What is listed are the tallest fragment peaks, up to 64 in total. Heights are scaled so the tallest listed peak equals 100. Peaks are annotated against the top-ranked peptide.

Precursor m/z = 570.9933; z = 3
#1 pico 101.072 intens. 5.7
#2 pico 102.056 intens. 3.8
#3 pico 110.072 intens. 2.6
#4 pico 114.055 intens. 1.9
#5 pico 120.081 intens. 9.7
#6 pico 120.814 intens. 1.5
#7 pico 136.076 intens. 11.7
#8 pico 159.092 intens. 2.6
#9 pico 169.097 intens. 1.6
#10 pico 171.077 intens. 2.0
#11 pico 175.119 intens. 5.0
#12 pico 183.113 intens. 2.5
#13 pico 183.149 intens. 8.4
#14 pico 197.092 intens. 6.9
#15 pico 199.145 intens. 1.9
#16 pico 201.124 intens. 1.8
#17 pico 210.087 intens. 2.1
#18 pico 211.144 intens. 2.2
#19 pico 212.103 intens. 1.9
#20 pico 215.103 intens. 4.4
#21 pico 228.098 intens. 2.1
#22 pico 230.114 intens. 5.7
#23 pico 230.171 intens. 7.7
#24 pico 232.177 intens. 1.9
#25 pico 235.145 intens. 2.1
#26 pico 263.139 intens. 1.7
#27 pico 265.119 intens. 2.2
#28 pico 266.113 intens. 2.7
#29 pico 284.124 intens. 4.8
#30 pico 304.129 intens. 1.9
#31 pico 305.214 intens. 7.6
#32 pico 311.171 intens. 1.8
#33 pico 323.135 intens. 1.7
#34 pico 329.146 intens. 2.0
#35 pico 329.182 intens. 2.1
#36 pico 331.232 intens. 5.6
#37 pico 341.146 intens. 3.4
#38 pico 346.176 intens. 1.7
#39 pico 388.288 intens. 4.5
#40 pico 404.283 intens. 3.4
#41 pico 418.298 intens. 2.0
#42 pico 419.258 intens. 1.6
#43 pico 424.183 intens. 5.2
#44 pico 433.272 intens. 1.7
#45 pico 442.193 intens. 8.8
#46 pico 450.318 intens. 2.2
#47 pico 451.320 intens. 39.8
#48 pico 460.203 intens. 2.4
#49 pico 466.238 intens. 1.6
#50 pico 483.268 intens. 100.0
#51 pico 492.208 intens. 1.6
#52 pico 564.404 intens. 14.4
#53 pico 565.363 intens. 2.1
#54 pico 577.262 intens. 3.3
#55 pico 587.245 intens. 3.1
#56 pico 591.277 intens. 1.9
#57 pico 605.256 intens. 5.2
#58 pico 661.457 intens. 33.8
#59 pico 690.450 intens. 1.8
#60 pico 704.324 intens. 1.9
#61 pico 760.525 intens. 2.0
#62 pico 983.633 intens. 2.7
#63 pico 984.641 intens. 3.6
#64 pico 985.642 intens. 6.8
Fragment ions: 451.320: y1, 564.404: y2, 661.457: y3, 331.232: y3²⁺, 760.525: y4, 114.055: b1, 215.103: b2, 460.203: b5, 197.092: b2-H2O, 284.124: b3-H2O, 341.146: b4-H2O, 442.193: b5-H2O, 605.256: b6-H2O, 704.324: b7-H2O, 311.171: int(VTQ-H2O), 329.182: int(VTQ), 101.072: immonium Q, 136.076: immonium Y, 305.214: whole tag
Proposed sequence: (+42.01)-ATSGTYVTQVPLK(+304.21) - high, 99%
Elemental formula: C71[13C]7H128N16[15N]2O24 | Calculated mass: 1709.9524 Da | Precursor mass error: +3.3 ppm | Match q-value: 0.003 | Precursor neutral mass: 1709.958 Da

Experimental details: Biological source: Arabidopsis thaliana. The protease used was trypsin. Spectra were recorded on Q Exactive HF using HCD fragmentation.